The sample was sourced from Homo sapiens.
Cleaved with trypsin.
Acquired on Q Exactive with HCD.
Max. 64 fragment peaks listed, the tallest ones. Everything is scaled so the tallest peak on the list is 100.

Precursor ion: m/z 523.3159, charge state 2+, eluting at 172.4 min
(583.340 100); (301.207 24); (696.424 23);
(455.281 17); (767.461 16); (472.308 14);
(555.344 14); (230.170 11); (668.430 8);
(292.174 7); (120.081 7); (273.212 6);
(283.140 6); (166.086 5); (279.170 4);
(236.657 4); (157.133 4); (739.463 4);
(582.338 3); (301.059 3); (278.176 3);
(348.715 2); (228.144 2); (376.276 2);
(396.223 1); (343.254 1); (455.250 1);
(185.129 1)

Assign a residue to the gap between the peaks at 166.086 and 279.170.
The separation is 113.084, consistent with leucine or isoleucine (L/I) at residue mass 113.084.

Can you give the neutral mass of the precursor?
1044.617 Da, found by subtracting 1.00728 from the m/z and multiplying the difference by 2.

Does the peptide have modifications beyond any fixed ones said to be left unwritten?
Yes - a TMT 6/10/11-plex tag on the N-terminus.

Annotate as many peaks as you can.
120.081 (imm. F) | 157.133 (internal-LA-CO) | 166.086 (y1) | 185.129 (internal-LA) | 230.170 (cleaved tag) | 273.212 (a1) | 279.170 (y2) | 283.140 (internal-PGQ) | 301.207 (b1) | 396.223 (internal-PGQL) | 455.281 (b3) | 555.344 (a4) | 583.340 (b4) | 668.430 (a5) | 696.424 (b5) | 739.463 (a6) | 767.461 (b6)

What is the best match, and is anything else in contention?
[TMT6plex]-APGQLALF (high, 99%)

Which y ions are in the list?
y1 and y2.

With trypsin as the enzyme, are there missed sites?
None were missed.

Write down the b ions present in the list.
b1, b3, b4, b5 and b6.